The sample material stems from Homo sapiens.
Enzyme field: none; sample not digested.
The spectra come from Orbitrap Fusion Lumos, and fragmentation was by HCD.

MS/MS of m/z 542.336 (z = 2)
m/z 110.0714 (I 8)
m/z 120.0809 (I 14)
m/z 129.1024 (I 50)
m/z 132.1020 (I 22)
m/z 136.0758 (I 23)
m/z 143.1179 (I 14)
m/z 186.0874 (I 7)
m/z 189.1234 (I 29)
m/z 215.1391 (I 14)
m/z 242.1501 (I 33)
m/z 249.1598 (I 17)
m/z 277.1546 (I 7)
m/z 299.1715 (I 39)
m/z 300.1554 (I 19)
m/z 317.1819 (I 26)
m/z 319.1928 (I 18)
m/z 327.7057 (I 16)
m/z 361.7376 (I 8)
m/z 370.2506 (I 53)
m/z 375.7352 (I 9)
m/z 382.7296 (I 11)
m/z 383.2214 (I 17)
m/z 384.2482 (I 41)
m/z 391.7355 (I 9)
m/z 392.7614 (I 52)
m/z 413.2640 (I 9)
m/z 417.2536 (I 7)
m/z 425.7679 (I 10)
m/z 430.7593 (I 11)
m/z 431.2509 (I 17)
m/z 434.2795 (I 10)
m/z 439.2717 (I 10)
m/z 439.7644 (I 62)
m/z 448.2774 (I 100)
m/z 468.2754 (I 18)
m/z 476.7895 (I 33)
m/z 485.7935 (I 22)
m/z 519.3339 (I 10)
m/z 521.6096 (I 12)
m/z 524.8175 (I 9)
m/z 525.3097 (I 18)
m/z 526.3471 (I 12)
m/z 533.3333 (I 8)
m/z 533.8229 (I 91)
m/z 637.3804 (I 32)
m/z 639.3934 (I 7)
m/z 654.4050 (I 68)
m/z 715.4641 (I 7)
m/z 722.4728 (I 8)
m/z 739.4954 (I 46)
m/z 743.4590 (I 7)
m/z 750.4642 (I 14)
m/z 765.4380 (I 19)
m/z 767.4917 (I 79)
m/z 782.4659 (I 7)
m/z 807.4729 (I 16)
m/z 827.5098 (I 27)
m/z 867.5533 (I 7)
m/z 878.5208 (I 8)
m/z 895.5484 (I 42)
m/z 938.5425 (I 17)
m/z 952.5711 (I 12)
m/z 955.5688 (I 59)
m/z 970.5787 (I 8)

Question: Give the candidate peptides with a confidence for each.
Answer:
  KQRLQIQGL | confident, 99%

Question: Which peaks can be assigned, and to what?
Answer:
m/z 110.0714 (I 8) unassigned
m/z 120.0809 (I 14) unassigned
m/z 129.1024 (I 50) unassigned
m/z 132.1020 (I 22) y1+
m/z 136.0758 (I 23) unassigned
m/z 143.1179 (I 14) unassigned
m/z 186.0874 (I 7) int. QG
m/z 189.1234 (I 29) y2+
m/z 215.1391 (I 14) unassigned
m/z 242.1501 (I 33) int. LQ
m/z 249.1598 (I 17) unassigned
m/z 277.1546 (I 7) unassigned
m/z 299.1715 (I 39) y3-H2O+
m/z 300.1554 (I 19) y3-NH3+
m/z 317.1819 (I 26) y3+
m/z 319.1928 (I 18) b5-NH3++
m/z 327.7057 (I 16) b5++
m/z 361.7376 (I 8) unassigned
m/z 370.2506 (I 53) unassigned
m/z 375.7352 (I 9) b6-NH3++
m/z 382.7296 (I 11) unassigned
m/z 383.2214 (I 17) unassigned
m/z 384.2482 (I 41) b6++
m/z 391.7355 (I 9) unassigned
m/z 392.7614 (I 52) unassigned
m/z 413.2640 (I 9) b3+
m/z 417.2536 (I 7) unassigned
m/z 425.7679 (I 10) unassigned
m/z 430.7593 (I 11) unassigned
m/z 431.2509 (I 17) unassigned
m/z 434.2795 (I 10) unassigned
m/z 439.2717 (I 10) b7-H2O++
m/z 439.7644 (I 62) b7-NH3++
m/z 448.2774 (I 100) b7++
m/z 468.2754 (I 18) b8-NH3++
m/z 476.7895 (I 33) b8++
m/z 485.7935 (I 22) unassigned
m/z 519.3339 (I 10) unassigned
m/z 521.6096 (I 12) unassigned
m/z 524.8175 (I 9) unassigned
m/z 525.3097 (I 18) unassigned
m/z 526.3471 (I 12) b4+
m/z 533.3333 (I 8) prec-H2O++
m/z 533.8229 (I 91) prec-NH3++
m/z 637.3804 (I 32) b5-NH3+
m/z 639.3934 (I 7) unassigned
m/z 654.4050 (I 68) b5+
m/z 715.4641 (I 7) unassigned
m/z 722.4728 (I 8) unassigned
m/z 739.4954 (I 46) a6+
m/z 743.4590 (I 7) unassigned
m/z 750.4642 (I 14) b6-NH3+
m/z 765.4380 (I 19) unassigned
m/z 767.4917 (I 79) b6+
m/z 782.4659 (I 7) unassigned
m/z 807.4729 (I 16) unassigned
m/z 827.5098 (I 27) y7+
m/z 867.5533 (I 7) a7+
m/z 878.5208 (I 8) b7-NH3+
m/z 895.5484 (I 42) b7+
m/z 938.5425 (I 17) y8-NH3+
m/z 952.5711 (I 12) b8+
m/z 955.5688 (I 59) y8+
m/z 970.5787 (I 8) unassigned

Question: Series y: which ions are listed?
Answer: y1, y2, y3, y7 and y8.